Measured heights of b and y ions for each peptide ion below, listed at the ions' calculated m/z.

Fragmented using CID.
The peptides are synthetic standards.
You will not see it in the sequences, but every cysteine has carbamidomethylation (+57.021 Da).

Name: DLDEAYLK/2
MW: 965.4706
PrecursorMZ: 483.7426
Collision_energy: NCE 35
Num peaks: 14
147.113 2 y1
229.118 24 b2
247.652 3 y4++
260.197 4 y2
344.145 6 b3
423.260 5 y3
426.229 2 y7++
473.188 3 b4
494.297 7 y4
544.225 3 b5
623.340 13 y5
707.288 3 b6
738.367 100 y6
820.372 6 b7

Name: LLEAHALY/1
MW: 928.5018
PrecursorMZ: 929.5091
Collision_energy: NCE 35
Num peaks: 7
503.261 7 y4
564.314 17 b5
574.298 7 y5
635.351 73 b6
703.341 6 y6
748.435 100 b7
816.425 1 y7

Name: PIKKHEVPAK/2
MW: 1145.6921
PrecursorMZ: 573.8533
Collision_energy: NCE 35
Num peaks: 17
211.144 9 b2
315.203 41 y3
339.239 10 b3
404.737 2 y7++
414.271 19 y4
465.282 5 b8++
467.334 23 b4
468.785 30 y8++
500.801 45 b9++
525.327 24 y9++
543.314 18 y5
680.373 46 y6
733.436 19 b6
808.468 33 y7
832.504 100 b7
936.562 16 y8
1000.594 5 b9

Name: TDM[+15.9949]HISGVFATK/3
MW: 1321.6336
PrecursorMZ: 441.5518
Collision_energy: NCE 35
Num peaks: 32
147.113 3 y1
217.082 16 b2
233.637 15 y4++
248.160 5 y2
251.092 2 b4++
283.171 2 y5++
307.634 12 b5++
311.682 1 y6++
319.198 20 y3
351.150 16 b6++
355.198 8 y7++
364.117 1 b3
379.661 6 b7++
411.740 16 y8++
429.195 19 b8++
466.266 57 y4
480.269 7 y9++
501.176 28 b4
502.729 9 b9++
538.247 5 b10++
553.787 86 y10++
565.334 7 y5
588.771 4 b11++
611.300 100 y11++
614.260 4 b5
622.356 35 y6
701.292 2 b6
709.388 42 y7
758.314 7 b7
822.472 4 y8
857.382 7 b8
959.531 1 y9

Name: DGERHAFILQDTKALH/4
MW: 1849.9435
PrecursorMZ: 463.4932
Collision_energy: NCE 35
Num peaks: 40
156.077 13 y1
156.769 3 y4+++
199.091 2 b5+++
234.650 3 y4++
269.161 2 y2
285.174 100 y5++
298.133 10 b5++
333.651 18 b6++
340.198 16 y3
342.687 5 y6++
389.868 3 b10+++
395.892 2 y10+++
406.717 10 y7++
407.186 26 b7++
419.571 10 y11+++
428.211 3 b11+++
468.293 5 y4
517.291 13 y13+++
519.801 40 y9++
528.271 5 b14+++
560.306 5 y14+++
565.965 10 b15+++
569.341 6 y5
579.313 3 y15+++
584.299 32 b10++
593.335 26 y10++
595.258 16 b5
628.854 10 y11++
641.812 60 b11++
666.295 8 b6
684.367 10 y6
692.336 5 b12++
697.383 2 y12++
756.384 3 b13++
791.902 5 b14++
812.426 5 y7
813.364 6 b7
925.510 2 y8
926.448 6 b8
1039.532 2 b9

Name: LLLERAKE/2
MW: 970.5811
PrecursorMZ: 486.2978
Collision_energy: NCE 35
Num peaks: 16
148.060 4 y1
227.175 39 b2
276.155 4 y2
340.259 9 b3
347.193 4 y3
373.214 44 y6++
412.771 20 b7++
429.756 34 y7++
469.302 9 b4
503.294 12 y4
625.403 4 b5
632.336 25 y5
696.440 7 b6
745.420 100 y6
824.535 19 b7
858.504 6 y7

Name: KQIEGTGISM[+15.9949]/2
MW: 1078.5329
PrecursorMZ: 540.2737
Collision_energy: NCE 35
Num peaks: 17
166.053 25 y1
253.085 72 y2
257.161 2 b2
366.169 5 y3
370.245 22 b3
423.191 25 y4
457.751 8 b9++
499.287 40 b4
524.238 7 y5
556.309 5 b5
581.260 35 y6
657.357 30 b6
710.303 23 y7
714.378 7 b7
823.387 8 y8
827.462 100 b8
914.494 65 b9

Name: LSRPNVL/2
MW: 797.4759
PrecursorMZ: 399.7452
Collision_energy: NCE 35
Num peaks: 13
132.102 21 y1
201.123 5 b2
231.170 5 y2
284.664 2 b5++
334.198 83 b6++
343.203 2 y6++
345.213 1 y3
357.224 28 b3
442.266 21 y4
568.320 12 b5
598.367 12 y5
667.389 100 b6
685.399 11 y6